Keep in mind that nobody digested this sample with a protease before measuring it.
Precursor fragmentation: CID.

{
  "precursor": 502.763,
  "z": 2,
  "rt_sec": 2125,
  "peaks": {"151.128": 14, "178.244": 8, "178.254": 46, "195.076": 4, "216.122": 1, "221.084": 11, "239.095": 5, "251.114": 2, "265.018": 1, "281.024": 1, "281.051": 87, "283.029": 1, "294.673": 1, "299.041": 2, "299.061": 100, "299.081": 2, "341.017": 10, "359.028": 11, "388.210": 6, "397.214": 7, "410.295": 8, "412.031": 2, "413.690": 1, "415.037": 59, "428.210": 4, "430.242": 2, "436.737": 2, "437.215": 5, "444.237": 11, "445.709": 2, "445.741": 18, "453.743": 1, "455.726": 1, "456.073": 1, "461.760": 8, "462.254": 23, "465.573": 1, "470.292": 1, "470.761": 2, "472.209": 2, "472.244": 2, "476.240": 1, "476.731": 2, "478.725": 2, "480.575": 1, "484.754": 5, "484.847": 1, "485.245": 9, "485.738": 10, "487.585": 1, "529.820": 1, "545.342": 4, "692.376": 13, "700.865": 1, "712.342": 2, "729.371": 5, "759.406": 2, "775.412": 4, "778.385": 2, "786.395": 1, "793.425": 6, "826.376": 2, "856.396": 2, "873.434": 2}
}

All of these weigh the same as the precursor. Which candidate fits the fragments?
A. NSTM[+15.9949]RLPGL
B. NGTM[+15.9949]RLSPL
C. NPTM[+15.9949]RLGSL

Answer C: NPTM[+15.9949]RLGSL.

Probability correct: 0.99
Peaks accounted for: b2-NH3 195.08; y7-H2O^2 388.21; y7^2 397.21; b8-H2O^2 428.21; y8-H2O^2 436.74; b8^2 437.22; y8^2 445.74; precursor-CH4SO^2 470.76; y5 545.34; y6 692.38; b6-NH3 712.34; b6 729.37; y7-H2O 775.41; b7 786.40; y7 793.43; b8-NH3 856.40; b8 873.43